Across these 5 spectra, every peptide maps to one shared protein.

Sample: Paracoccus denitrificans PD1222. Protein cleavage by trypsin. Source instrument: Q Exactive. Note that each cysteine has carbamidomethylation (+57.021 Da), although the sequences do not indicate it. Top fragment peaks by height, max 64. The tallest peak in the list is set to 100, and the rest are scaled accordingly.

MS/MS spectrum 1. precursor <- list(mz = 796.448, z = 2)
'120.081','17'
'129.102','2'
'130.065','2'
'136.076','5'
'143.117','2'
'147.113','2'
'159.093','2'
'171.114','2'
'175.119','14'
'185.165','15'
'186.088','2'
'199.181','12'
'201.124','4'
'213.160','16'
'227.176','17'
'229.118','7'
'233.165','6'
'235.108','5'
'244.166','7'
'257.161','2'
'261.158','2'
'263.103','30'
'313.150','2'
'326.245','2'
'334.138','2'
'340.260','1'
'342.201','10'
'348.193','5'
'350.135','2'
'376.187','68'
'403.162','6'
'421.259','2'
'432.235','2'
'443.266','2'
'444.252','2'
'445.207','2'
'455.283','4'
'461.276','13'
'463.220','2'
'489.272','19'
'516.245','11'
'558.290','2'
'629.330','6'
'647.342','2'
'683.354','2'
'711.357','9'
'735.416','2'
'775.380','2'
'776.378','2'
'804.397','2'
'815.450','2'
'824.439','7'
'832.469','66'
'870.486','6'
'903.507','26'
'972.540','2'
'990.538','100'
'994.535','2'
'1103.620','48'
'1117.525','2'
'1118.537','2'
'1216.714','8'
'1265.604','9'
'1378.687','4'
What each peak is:
y9 990.538
b3 376.187
y7 832.469
y10 1103.620
b2 263.103
y8 903.507
b4 489.272
int(LL) 227.176
imm(F) 120.081
y1 175.119
a4 461.276
int(LL-CO) 199.181
int(DLL) 342.201
y11 1216.714
int(DL) 229.118
a2 235.108
a3 348.193
int(DLLI) 455.283
int(IS) 201.124
y6 735.416
int(PSQ) 313.150
y7-NH3 815.450
y3 421.259
y2-NH3 257.161
int(LLI) 340.260
Putative IDs:
- FDLLISAPSQVFVR	99%

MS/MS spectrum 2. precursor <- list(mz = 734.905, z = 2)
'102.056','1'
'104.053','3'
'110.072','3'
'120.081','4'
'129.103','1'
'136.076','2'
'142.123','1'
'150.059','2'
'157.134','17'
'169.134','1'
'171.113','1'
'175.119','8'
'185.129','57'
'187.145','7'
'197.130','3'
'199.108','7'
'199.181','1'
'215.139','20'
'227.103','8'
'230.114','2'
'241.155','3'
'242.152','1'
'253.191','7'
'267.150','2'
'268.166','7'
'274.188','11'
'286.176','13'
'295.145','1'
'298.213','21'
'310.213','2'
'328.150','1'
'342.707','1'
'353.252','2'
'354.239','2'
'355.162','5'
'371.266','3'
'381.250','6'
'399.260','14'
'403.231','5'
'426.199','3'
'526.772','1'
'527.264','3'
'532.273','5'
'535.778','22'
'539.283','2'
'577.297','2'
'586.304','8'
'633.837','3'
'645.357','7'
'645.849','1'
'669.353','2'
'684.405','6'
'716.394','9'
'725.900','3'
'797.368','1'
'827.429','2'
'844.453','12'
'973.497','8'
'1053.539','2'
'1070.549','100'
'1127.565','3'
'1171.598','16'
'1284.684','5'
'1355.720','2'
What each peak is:
y9 1070.549
b2 185.129
y9++ 535.778
b3 298.213
int(LT) 215.139
a2 157.134
y10 1171.598
b4 399.260
int(ALT) 286.176
y7 844.453
y2 274.188
y6 716.394
y1 175.119
y8 973.497
int(PE) 227.103
y10++ 586.304
y5 645.357
int(LT-CO) 187.145
int(ALT-H2O) 268.166
int(TP) 199.108
b4-H2O 381.250
y4 532.273
y11 1284.684
y3 403.231
int(PEQ) 355.162
y11-H2O++ 633.837
int(LT-H2O) 197.130
parent-H2O++ 725.900
y9-NH3++ 527.264
int(PEQA) 426.199
a4 371.266
y12-H2O++ 669.353
y12 1355.720
y10-H2O++ 577.297
int(PEQAL) 539.283
y7-NH3 827.429
int(TP-CO) 171.113
y9-H2O++ 526.772
imm(E) 102.056
int(TPE) 328.150
Putative IDs:
- IALTPEQALEEVR	99%

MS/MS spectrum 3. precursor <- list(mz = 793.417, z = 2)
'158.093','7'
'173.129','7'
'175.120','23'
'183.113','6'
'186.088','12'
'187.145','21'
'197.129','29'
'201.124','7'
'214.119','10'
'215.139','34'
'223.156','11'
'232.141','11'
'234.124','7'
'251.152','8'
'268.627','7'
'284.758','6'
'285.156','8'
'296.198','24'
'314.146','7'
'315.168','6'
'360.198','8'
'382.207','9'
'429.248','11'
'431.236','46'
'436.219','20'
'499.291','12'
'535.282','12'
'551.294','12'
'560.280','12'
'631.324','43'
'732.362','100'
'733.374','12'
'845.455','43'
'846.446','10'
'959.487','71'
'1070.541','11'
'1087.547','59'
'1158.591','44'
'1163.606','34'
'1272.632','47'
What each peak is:
y7 732.362
y9 959.487
y10 1087.547
y12 1272.632
y4 431.236
y11 1158.591
y6 631.324
y8 845.455
b2 215.139
b2-H2O 197.129
b3-H2O 296.198
y1 175.120
a2 187.145
y5 560.280
b5 499.291
int(NA) 186.088
y10-H2O++ 535.282
y10-NH3 1070.541
y2 232.141
int(VN) 214.119
y3 360.198
int(VNA) 285.156
int(NAQ) 314.146
int(TV-CO) 173.129
y1-NH3 158.093
int(TV) 201.124
int(TVN) 315.168
int(TV-H2O) 183.113
Putative IDs:
- LTVNAQNLTAEAQGR	99%

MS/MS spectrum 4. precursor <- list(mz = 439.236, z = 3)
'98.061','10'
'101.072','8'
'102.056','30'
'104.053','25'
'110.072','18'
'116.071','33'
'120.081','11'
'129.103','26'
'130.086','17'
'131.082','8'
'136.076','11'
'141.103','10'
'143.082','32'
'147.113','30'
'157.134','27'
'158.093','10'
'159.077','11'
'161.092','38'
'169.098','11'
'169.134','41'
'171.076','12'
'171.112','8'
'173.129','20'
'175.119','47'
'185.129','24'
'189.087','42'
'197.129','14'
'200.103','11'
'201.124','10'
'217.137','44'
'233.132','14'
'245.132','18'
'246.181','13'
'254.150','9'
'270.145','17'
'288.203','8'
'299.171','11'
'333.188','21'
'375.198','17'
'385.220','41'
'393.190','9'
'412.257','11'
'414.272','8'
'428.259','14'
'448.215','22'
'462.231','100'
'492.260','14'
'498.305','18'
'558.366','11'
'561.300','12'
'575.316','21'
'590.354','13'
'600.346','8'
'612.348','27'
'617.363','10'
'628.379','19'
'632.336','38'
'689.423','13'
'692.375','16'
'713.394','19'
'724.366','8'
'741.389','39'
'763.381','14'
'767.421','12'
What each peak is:
y4 462.231
y1 175.119
b3 385.220
b6 741.389
imm(E) 102.056
b5 612.348
y5 575.316
a6 713.394
b4 498.305
y3 375.198
y1-NH3 158.093
b6-NH3 724.366
Putative IDs:
- RVEINELSAER	99%

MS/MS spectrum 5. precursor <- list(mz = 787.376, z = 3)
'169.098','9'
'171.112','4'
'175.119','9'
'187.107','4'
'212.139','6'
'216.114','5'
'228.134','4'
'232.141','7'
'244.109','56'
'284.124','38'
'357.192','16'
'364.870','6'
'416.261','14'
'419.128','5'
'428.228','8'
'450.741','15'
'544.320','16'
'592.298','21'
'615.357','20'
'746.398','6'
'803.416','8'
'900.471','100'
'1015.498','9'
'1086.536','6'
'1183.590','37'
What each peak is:
y9 900.471
b2 244.109
int(PAD) 284.124
y12 1183.590
y12++ 592.298
y6 615.357
b3 357.192
y5 544.320
y9++ 450.741
y4 416.261
int(AP) 169.098
y1 175.119
y10 1015.498
y8 803.416
b4 428.228
y2 232.141
y7 746.398
y11 1086.536
a2 216.114
int(LG) 171.112
Putative IDs:
- GWIAFGMDDLAPADPGMAQALGR	99%

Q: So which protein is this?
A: Translocation and assembly module TamB C-terminal domain-containing protein (Pden_2678, A1B5H1).